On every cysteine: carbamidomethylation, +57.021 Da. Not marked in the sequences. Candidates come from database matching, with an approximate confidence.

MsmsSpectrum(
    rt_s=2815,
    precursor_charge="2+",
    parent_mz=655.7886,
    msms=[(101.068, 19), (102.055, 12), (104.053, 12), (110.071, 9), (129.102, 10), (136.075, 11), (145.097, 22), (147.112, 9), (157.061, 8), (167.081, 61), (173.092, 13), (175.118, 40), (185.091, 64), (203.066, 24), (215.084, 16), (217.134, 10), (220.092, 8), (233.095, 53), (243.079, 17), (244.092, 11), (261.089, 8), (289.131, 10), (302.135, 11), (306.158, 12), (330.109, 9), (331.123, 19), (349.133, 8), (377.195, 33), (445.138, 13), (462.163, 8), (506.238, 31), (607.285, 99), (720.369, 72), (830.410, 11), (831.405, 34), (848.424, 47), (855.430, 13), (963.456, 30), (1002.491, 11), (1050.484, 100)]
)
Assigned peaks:
* 175.118 = y1 +R
* 306.158 = y2 +M
* 377.195 = y3 +A
* 506.238 = y4 +E
* 607.285 = y5 +T
* 720.369 = y6 +L
* 848.424 = y7 +Q
* 963.456 = y8 +D
* 1050.484 = y9 +S
* 261.089 = b2 +EM
* 289.131 = y2-NH3
* 830.410 = y7-H2O
* 831.405 = y7-NH3
* 243.079 = b2-H2O
* 330.109 = b3-H2O
* 445.138 = b4-H2O
* 102.055 = a1
* 233.095 = a2
* 203.066 = int SD
* 244.092 = int DQ
* 302.135 = int TEA
* 331.123 = int SDQ
* 462.163 = int MSDQ
* 104.053 = imm. M
Matches:
1. EMSDQLTEAMR [near certain]
Mods: none
Molecular formula: C51H87N15O21S2
Monoisotopic mass: 1309.5642 Da
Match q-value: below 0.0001
Protein match: Methyl-accepting chemotaxis protein (HMPREF9195_02195, A0AA87NPN1)
Protein positions: 598-608
Order not shown by the fragments: E1-M2

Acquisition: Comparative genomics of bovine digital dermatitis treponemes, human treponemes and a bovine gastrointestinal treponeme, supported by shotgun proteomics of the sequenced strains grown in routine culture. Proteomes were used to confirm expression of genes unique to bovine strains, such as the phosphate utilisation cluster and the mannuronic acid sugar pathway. Sample details: material: cell pellet. Protease used: trypsin. Instrument used: Q Exactive.